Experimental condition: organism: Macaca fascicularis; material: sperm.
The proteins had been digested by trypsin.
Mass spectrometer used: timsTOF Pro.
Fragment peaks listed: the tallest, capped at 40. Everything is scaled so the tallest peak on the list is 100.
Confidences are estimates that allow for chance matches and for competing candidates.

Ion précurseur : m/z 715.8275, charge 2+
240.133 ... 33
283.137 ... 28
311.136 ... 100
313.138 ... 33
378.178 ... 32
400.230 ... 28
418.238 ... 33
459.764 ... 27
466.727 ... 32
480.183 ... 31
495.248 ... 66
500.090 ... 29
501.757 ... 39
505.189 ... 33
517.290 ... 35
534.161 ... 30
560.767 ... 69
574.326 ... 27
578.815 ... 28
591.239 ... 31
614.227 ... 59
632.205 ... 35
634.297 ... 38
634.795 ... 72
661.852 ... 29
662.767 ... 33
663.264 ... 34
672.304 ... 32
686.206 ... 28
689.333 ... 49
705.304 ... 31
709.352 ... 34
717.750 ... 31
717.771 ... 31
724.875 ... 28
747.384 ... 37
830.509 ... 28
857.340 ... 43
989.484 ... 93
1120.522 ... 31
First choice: YFMGDKDGQLEK
Confidence: 99%
Formula: C63H95N15O21S; Bond coverage: 8 of 11; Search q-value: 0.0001; Observed mass: 1429.640 Da; Termini: one end was not made by the enzyme; Residues whose order the peaks leave open: Q9-K12
Fragment ions:
a2 283.14
b2 311.14
y8²⁺ 466.73
y9²⁺ 495.25
y4 517.29
y10²⁺ 560.77
y5 574.33
b5 614.23
y11²⁺ 634.30
y6-NH3 672.30
y6 689.33
b7 857.34
y9 989.48
y10 1120.52